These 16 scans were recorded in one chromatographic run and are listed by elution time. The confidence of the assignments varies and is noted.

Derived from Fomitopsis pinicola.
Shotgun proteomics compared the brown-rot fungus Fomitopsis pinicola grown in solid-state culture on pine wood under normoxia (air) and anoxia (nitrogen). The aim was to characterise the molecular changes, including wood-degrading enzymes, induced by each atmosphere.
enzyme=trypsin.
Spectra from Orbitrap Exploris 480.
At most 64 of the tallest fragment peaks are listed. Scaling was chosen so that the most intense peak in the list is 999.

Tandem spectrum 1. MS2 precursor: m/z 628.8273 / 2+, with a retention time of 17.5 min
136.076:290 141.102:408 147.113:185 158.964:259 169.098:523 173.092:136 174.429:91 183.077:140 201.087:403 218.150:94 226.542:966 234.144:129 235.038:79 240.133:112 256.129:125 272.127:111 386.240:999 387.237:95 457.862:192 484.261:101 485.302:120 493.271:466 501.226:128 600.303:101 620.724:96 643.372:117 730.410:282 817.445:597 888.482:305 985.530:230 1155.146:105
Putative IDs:
* EAAPASSSAVPAAK - 99%
PTMs: none; Theoretical neutral mass: 1255.6408 Da
Labelled peaks:
136.076 290 ?
141.102 408 int(AP-CO)
147.113 185 y1
158.964 259 ?
169.098 523 int(AP)
173.092 136 a2
174.429 91 ?
183.077 140 b2-H2O
201.087 403 b2
218.150 94 y2
226.542 966 ?
234.144 129 ?
235.038 79 ?
240.133 112 int(AAP)
256.129 125 int(PAS)
272.127 111 b3
386.240 999 y4
387.237 95 ?
457.862 192 ?
484.261 101 y11-H2O²⁺
485.302 120 y5
493.271 466 y11²⁺
501.226 128 ?
600.303 101 ?
620.724 96 ?
643.372 117 y7
730.410 282 y8
817.445 597 y9
888.482 305 y10
985.530 230 y11
1155.146 105 ?

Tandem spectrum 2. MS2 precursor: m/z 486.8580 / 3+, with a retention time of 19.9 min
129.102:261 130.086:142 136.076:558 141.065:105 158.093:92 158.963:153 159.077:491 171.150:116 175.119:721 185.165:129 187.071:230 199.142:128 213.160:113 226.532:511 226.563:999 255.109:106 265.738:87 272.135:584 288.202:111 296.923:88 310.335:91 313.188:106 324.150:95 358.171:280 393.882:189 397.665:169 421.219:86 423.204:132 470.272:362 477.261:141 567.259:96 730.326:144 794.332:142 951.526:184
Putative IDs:
* DAEDAYYDM[+15.9949]HGR - 90%
PTMs: oxidation on M9; Theoretical neutral mass: 1457.5518 Da
Labelled peaks:
129.102 261 ?
130.086 142 ?
136.076 558 imm(Y)
141.065 105 ?
158.093 92 y1-NH3
158.963 153 ?
159.077 491 a2
171.150 116 ?
175.119 721 y1
185.165 129 ?
187.071 230 b2
199.142 128 ?
213.160 113 ?
226.532 511 ?
226.563 999 ?
255.109 106 ?
265.738 87 ?
272.135 584 ?
288.202 111 ?
296.923 88 ?
310.335 91 ?
313.188 106 ?
324.150 95 ?
358.171 280 ?
393.882 189 ?
397.665 169 y6²⁺
421.219 86 ?
423.204 132 ?
470.272 362 ?
477.261 141 ?
567.259 96 y5-CH4SO
730.326 144 y6-CH4SO
794.332 142 y6
951.526 184 ?

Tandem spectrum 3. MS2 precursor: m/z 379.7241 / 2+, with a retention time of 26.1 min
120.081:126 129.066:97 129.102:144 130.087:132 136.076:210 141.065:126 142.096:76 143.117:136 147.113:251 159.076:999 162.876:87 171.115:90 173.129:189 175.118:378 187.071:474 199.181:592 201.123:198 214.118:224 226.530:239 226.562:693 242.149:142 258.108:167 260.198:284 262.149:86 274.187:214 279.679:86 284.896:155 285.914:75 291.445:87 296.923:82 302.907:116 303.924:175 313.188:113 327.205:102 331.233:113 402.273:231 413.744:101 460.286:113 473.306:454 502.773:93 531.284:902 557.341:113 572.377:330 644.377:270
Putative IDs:
* DAVAAALK - 99%
PTMs: none; Theoretical neutral mass: 757.4334 Da
Labelled peaks:
120.081 126 ?
129.066 97 ?
129.102 144 y1-H2O
130.087 132 y1-NH3
136.076 210 ?
141.065 126 ?
142.096 76 ?
143.117 136 ?
147.113 251 y1
159.076 999 a2
162.876 87 ?
171.115 90 ?
173.129 189 ?
175.118 378 ?
187.071 474 b2
199.181 592 ?
201.123 198 ?
214.118 224 int(AAA)
226.530 239 ?
226.562 693 ?
242.149 142 int(AVA)
258.108 167 ?
260.198 284 y2
262.149 86 ?
274.187 214 ?
279.679 86 ?
284.896 155 ?
285.914 75 ?
291.445 87 ?
296.923 82 ?
302.907 116 ?
303.924 175 ?
313.188 113 int(AVAA)
327.205 102 int(AAAL)
331.233 113 y3
402.273 231 y4
413.744 101 ?
460.286 113 ?
473.306 454 y5
502.773 93 ?
531.284 902 ?
557.341 113 ?
572.377 330 y6
644.377 270 ?

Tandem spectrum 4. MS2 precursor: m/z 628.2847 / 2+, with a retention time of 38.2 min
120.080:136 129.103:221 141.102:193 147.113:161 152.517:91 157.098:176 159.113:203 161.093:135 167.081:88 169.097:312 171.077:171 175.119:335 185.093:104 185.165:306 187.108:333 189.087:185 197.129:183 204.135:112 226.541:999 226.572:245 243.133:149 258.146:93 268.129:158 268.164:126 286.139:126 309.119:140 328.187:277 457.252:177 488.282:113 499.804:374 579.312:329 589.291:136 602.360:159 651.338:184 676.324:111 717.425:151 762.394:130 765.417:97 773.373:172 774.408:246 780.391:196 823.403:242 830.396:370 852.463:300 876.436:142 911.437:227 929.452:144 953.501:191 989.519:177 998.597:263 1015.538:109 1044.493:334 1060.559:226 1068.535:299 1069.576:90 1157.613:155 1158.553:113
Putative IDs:
* ESQMEYVVDR - 90%
PTMs: none; Theoretical neutral mass: 1254.5551 Da
Labelled peaks:
120.080 136 ?
129.103 221 ?
141.102 193 ?
147.113 161 ?
152.517 91 ?
157.098 176 ?
159.113 203 ?
161.093 135 ?
167.081 88 ?
169.097 312 ?
171.077 171 ?
175.119 335 y1
185.093 104 ?
185.165 306 ?
187.108 333 ?
189.087 185 a2
197.129 183 ?
204.135 112 ?
226.541 999 ?
226.572 245 ?
243.133 149 ?
258.146 93 ?
268.129 158 ?
268.164 126 ?
286.139 126 ?
309.119 140 ?
328.187 277 ?
457.252 177 ?
488.282 113 y4
499.804 374 ?
579.312 329 ?
589.291 136 ?
602.360 159 ?
651.338 184 y5
676.324 111 ?
717.425 151 ?
762.394 130 ?
765.417 97 ?
773.373 172 ?
774.408 246 ?
780.391 196 y6
823.403 242 ?
830.396 370 ?
852.463 300 ?
876.436 142 ?
911.437 227 y7
929.452 144 ?
953.501 191 ?
989.519 177 ?
998.597 263 ?
1015.538 109 ?
1044.493 334 ?
1060.559 226 ?
1068.535 299 ?
1069.576 90 ?
1157.613 155 ?
1158.553 113 ?
Likely co-fragmented peptide: VLDVGC[+57.0215]GVGGPAR (2+), giving b3 328.187, y5 457.252, y8 773.373, y9 830.396, y11 1044.493

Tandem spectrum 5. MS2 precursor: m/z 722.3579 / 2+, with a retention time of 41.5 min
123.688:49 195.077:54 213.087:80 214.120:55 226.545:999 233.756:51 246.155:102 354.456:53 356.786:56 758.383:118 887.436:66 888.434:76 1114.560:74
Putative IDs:
* ETVNLESNPVDAR - 90%
PTMs: none; Theoretical neutral mass: 1442.7001 Da
Labelled peaks:
123.688 49 ?
195.077 54 ?
213.087 80 b2-H2O
214.120 55 ?
226.545 999 ?
233.756 51 ?
246.155 102 y2
354.456 53 ?
356.786 56 ?
758.383 118 y7
887.436 66 y8
888.434 76 ?
1114.560 74 y10

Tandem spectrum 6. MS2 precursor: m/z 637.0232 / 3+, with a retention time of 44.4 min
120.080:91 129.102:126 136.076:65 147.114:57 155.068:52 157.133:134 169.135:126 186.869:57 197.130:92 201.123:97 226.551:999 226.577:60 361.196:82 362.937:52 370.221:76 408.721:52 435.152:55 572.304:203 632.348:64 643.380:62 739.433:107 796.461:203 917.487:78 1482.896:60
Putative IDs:
* NPVHSIAPTPVGPPSPTIK - 90%
PTMs: none; Theoretical neutral mass: 1908.0469 Da
Labelled peaks:
120.080 91 ?
129.102 126 y1-H2O
136.076 65 ?
147.114 57 y1
155.068 52 ?
157.133 134 ?
169.135 126 ?
186.869 57 ?
197.130 92 ?
201.123 97 ?
226.551 999 ?
226.577 60 ?
361.196 82 ?
362.937 52 ?
370.221 76 y7²⁺
408.721 52 b8²⁺
435.152 55 ?
572.304 203 ?
632.348 64 ?
643.380 62 ?
739.433 107 y7
796.461 203 y8
917.487 78 b9
1482.896 60 ?

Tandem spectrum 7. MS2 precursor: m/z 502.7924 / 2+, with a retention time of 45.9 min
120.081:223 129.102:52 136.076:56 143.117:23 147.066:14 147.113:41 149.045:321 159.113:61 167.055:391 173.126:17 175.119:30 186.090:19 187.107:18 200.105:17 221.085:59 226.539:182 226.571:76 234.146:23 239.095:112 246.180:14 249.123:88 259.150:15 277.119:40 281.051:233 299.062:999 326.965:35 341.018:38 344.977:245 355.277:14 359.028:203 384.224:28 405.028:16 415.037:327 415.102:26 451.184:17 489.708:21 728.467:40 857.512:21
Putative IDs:
* FEAQLAVVK - 90%
PTMs: none; Theoretical neutral mass: 1003.5702 Da
Labelled peaks:
120.081 223 imm(F)
129.102 52 y1-H2O
136.076 56 ?
143.117 23 ?
147.066 14 ?
147.113 41 y1
149.045 321 ?
159.113 61 ?
167.055 391 ?
173.126 17 ?
175.119 30 ?
186.090 19 ?
187.107 18 ?
200.105 17 ?
221.085 59 ?
226.539 182 ?
226.571 76 ?
234.146 23 ?
239.095 112 ?
246.180 14 y2
249.123 88 a2
259.150 15 ?
277.119 40 b2
281.051 233 ?
299.062 999 ?
326.965 35 ?
341.018 38 ?
344.977 245 ?
355.277 14 ?
359.028 203 ?
384.224 28 ?
405.028 16 ?
415.037 327 ?
415.102 26 ?
451.184 17 ?
489.708 21 ?
728.467 40 y7
857.512 21 y8

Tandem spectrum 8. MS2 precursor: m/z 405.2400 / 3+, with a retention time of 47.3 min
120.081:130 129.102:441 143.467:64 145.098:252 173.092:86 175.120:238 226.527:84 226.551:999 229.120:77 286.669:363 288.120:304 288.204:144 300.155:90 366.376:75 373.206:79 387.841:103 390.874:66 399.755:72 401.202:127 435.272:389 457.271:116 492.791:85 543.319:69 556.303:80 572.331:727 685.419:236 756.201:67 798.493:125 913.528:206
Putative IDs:
* KTADLIHFLR - 99%
PTMs: none; Theoretical neutral mass: 1212.6979 Da
Labelled peaks:
120.081 130 imm(F)
129.102 441 ?
143.467 64 ?
145.098 252 int(TA-CO)
173.092 86 int(TA)
175.120 238 y1
226.527 84 ?
226.551 999 ?
229.120 77 int(DL)
286.669 363 y4²⁺
288.120 304 int(TAD)
288.204 144 y2
300.155 90 int(ADL)
366.376 75 ?
373.206 79 ?
387.841 103 ?
390.874 66 ?
399.755 72 y6²⁺
401.202 127 int(TADL)
435.272 389 y3
457.271 116 y7²⁺
492.791 85 y8²⁺
543.319 69 y9²⁺
556.303 80 ?
572.331 727 y4
685.419 236 y5
756.201 67 ?
798.493 125 y6
913.528 206 y7

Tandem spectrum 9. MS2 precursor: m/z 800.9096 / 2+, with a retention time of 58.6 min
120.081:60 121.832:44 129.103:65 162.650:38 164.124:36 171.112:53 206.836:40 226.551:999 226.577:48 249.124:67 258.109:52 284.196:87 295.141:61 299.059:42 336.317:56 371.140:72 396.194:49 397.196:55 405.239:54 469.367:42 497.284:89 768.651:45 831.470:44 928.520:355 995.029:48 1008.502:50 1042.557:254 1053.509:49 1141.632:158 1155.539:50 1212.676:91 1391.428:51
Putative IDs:
* EAGMAVNPSALTINGR - 90%
PTMs: none; Theoretical neutral mass: 1599.8039 Da
Labelled peaks:
120.081 60 ?
121.832 44 ?
129.103 65 ?
162.650 38 ?
164.124 36 ?
171.112 53 ?
206.836 40 ?
226.551 999 ?
226.577 48 ?
249.124 67 ?
258.109 52 b3
284.196 87 ?
295.141 61 ?
299.059 42 ?
336.317 56 ?
371.140 72 b4-H2O
396.194 49 ?
397.196 55 ?
405.239 54 ?
469.367 42 ?
497.284 89 ?
768.651 45 ?
831.470 44 y8
928.520 355 y9
995.029 48 ?
1008.502 50 ?
1042.557 254 y10
1053.509 49 ?
1141.632 158 y11
1155.539 50 ?
1212.676 91 y12
1391.428 51 ?

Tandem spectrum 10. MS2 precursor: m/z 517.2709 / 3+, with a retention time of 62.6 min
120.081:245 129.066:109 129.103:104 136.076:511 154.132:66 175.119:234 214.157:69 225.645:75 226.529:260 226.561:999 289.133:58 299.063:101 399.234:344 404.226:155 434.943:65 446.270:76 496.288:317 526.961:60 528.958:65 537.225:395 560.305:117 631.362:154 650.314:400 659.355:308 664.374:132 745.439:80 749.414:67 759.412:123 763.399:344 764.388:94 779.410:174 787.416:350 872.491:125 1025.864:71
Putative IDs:
* RLEPYQIIC[+57.0215]AMR - 99%
PTMs: carbamidomethylation on C9; Theoretical neutral mass: 1548.7905 Da
Labelled peaks:
120.081 245 ?
129.066 109 ?
129.103 104 ?
136.076 511 imm(Y)
154.132 66 ?
175.119 234 y1
214.157 69 ?
225.645 75 ?
226.529 260 ?
226.561 999 ?
289.133 58 y2-NH3
299.063 101 ?
399.234 344 b3
404.226 155 ?
434.943 65 ?
446.270 76 ?
496.288 317 b4
526.961 60 ?
528.958 65 ?
537.225 395 y4
560.305 117 ?
631.362 154 a5
650.314 400 y5
659.355 308 b5
664.374 132 ?
745.439 80 ?
749.414 67 ?
759.412 123 a6
763.399 344 y6
764.388 94 ?
779.410 174 ?
787.416 350 b6
872.491 125 ?
1025.864 71 ?

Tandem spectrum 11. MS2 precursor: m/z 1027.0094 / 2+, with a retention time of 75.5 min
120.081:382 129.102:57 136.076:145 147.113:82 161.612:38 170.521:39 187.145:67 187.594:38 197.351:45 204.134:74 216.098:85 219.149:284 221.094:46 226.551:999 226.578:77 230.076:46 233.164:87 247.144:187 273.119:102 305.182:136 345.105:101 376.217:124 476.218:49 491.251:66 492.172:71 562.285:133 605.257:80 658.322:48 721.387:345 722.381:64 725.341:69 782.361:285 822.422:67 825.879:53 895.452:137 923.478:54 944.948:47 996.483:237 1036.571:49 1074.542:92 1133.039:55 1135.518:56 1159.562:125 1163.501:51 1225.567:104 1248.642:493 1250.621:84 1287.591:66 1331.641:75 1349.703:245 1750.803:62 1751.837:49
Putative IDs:
* LFDNDVTPDLTTPSGYAVK - 90%
PTMs: none; Theoretical neutral mass: 2052.0052 Da
Labelled peaks:
120.081 382 imm(F)
129.102 57 y1-H2O
136.076 145 imm(Y)
147.113 82 y1
161.612 38 ?
170.521 39 ?
187.145 67 ?
187.594 38 ?
197.351 45 ?
204.134 74 ?
216.098 85 ?
219.149 284 ?
221.094 46 ?
226.551 999 ?
226.578 77 ?
230.076 46 ?
233.164 87 a2
247.144 187 ?
273.119 102 ?
305.182 136 ?
345.105 101 int(DND)
376.217 124 ?
476.218 49 ?
491.251 66 ?
492.172 71 int(FDND)
562.285 133 ?
605.257 80 b5
658.322 48 ?
721.387 345 y7
722.381 64 ?
725.341 69 ?
782.361 285 ?
822.422 67 y8
825.879 53 ?
895.452 137 ?
923.478 54 y9
944.948 47 ?
996.483 237 ?
1036.571 49 y10
1074.542 92 ?
1133.039 55 ?
1135.518 56 ?
1159.562 125 ?
1163.501 51 ?
1225.567 104 ?
1248.642 493 y12
1250.621 84 ?
1287.591 66 ?
1331.641 75 ?
1349.703 245 y13
1750.803 62 ?
1751.837 49 ?

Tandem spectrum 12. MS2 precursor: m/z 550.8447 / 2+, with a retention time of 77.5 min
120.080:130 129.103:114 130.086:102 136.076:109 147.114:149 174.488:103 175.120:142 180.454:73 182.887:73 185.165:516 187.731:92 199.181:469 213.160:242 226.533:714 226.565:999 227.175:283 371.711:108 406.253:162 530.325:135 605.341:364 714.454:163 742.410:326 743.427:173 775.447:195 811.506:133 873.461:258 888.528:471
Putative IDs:
* IVLGIPLYGR - 90%
PTMs: none; Theoretical neutral mass: 1099.6754 Da
Labelled peaks:
120.080 130 ?
129.103 114 ?
130.086 102 ?
136.076 109 imm(Y)
147.114 149 ?
174.488 103 ?
175.120 142 y1
180.454 73 ?
182.887 73 ?
185.165 516 a2
187.731 92 ?
199.181 469 ?
213.160 242 b2
226.533 714 ?
226.565 999 ?
227.175 283 ?
371.711 108 ?
406.253 162 ?
530.325 135 ?
605.341 364 y5
714.454 163 ?
742.410 326 ?
743.427 173 ?
775.447 195 y7
811.506 133 ?
873.461 258 ?
888.528 471 y8

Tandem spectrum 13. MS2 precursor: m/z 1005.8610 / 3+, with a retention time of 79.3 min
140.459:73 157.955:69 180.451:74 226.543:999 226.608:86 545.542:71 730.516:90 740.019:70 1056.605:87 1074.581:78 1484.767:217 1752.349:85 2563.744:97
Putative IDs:
* M[+15.9949]IKPVNYIVITDGAPTDDPEAVIVTTAR - 60%
* something unlisted - 40%
Labelled peaks:
140.459 73 ?
157.955 69 ?
180.451 74 ?
226.543 999 ?
226.608 86 ?
545.542 71 ?
730.516 90 ?
740.019 70 ?
1056.605 87 y10
1074.581 78 b9
1484.767 217 y14
1752.349 85 ?
2563.744 97 ?

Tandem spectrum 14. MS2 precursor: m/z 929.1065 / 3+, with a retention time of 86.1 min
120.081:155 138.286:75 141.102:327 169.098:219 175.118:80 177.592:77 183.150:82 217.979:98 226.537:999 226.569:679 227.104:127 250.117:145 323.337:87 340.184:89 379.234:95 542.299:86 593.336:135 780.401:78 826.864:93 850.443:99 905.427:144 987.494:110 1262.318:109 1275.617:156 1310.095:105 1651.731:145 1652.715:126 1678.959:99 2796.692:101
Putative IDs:
* APPIYASTSFVFNDC[+57.0215]QHAADLFTGR - 90%
PTMs: carbamidomethylation on C15; Theoretical neutral mass: 2784.2966 Da
Labelled peaks:
120.081 155 imm(F)
138.286 75 ?
141.102 327 a2
169.098 219 b2
175.118 80 y1
177.592 77 ?
183.150 82 ?
217.979 98 ?
226.537 999 ?
226.569 679 ?
227.104 127 ?
250.117 145 ?
323.337 87 ?
340.184 89 ?
379.234 95 b4
542.299 86 b5
593.336 135 y5
780.401 78 ?
826.864 93 ?
850.443 99 y8
905.427 144 y24³⁺
987.494 110 y9
1262.318 109 ?
1275.617 156 ?
1310.095 105 ?
1651.731 145 y14
1652.715 126 b15-H2O
1678.959 99 ?
2796.692 101 ?

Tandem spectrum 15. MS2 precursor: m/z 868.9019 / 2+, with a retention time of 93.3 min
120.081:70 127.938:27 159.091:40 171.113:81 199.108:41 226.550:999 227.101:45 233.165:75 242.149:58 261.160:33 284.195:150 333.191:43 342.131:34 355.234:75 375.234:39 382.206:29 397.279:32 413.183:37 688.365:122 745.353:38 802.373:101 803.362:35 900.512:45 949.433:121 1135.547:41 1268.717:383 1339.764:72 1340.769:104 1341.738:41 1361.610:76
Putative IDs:
* LFDPEWFGPEGEWK - 90%
PTMs: none; Theoretical neutral mass: 1735.7882 Da
Labelled peaks:
120.081 70 imm(F)
127.938 27 ?
159.091 40 imm(W)
171.113 81 ?
199.108 41 ?
226.550 999 ?
227.101 45 ?
233.165 75 a2
242.149 58 ?
261.160 33 b2
284.195 150 ?
333.191 43 y2
342.131 34 int(DPE)
355.234 75 ?
375.234 39 ?
382.206 29 ?
397.279 32 ?
413.183 37 int(PEW)
688.365 122 ?
745.353 38 y6
802.373 101 y7
803.362 35 y13-H2O²⁺
900.512 45 ?
949.433 121 y8
1135.547 41 ?
1268.717 383 ?
1339.764 72 ?
1340.769 104 ?
1341.738 41 ?
1361.610 76 y11
Likely co-fragmented peptide: VALIAPTGLLVPTDLSR (2+), giving b2 171.113, b3 284.195, y3 375.234, b4 397.279, y6 688.365, y8 900.512, y12 1268.717, y13 1339.764

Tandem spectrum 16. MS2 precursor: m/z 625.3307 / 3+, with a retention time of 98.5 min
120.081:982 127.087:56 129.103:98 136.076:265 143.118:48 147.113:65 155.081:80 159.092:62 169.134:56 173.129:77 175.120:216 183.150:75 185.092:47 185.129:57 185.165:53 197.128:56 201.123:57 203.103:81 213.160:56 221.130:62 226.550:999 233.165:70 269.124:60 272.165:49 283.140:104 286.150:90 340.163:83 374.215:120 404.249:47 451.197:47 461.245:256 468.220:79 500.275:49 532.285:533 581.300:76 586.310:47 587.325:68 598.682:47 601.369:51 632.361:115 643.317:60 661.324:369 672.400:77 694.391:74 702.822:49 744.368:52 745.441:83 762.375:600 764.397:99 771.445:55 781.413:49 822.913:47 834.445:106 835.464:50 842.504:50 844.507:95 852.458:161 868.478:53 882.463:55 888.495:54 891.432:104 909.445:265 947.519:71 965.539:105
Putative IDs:
* AGGPGQILSALFTEASAQR - 99%
PTMs: none; Theoretical neutral mass: 1872.9694 Da
Labelled peaks:
120.081 982 imm(F)
127.087 56 int(GP-CO)
129.103 98 ?
136.076 265 ?
143.118 48 ?
147.113 65 ?
155.081 80 int(GP)
159.092 62 ?
169.134 56 ?
173.129 77 int(LS-CO)
175.120 216 y1
183.150 75 ?
185.092 47 ?
185.129 57 int(AL)
185.165 53 ?
197.128 56 ?
201.123 57 int(LS)
203.103 81 ?
213.160 56 ?
221.130 62 ?
226.550 999 ?
233.165 70 ?
269.124 60 int(GGPG)
272.165 49 ?
283.140 104 b4
286.150 90 y2-NH3
340.163 83 b5
374.215 120 y3
404.249 47 ?
451.197 47 b6-NH3
461.245 256 y4
468.220 79 b6
500.275 49 ?
532.285 533 y5
581.300 76 b7
586.310 47 ?
587.325 68 ?
598.682 47 ?
601.369 51 ?
632.361 115 ?
643.317 60 y6-H2O
661.324 369 y6
672.400 77 ?
694.391 74 b8
702.822 49 ?
744.368 52 y7-H2O
745.441 83 ?
762.375 600 y7
764.397 99 b9-NH3
771.445 55 ?
781.413 49 b9
822.913 47 ?
834.445 106 b10-H2O
835.464 50 ?
842.504 50 ?
844.507 95 ?
852.458 161 b10
868.478 53 ?
882.463 55 ?
888.495 54 ?
891.432 104 y8-H2O
909.445 265 y8
947.519 71 b11-H2O
965.539 105 b11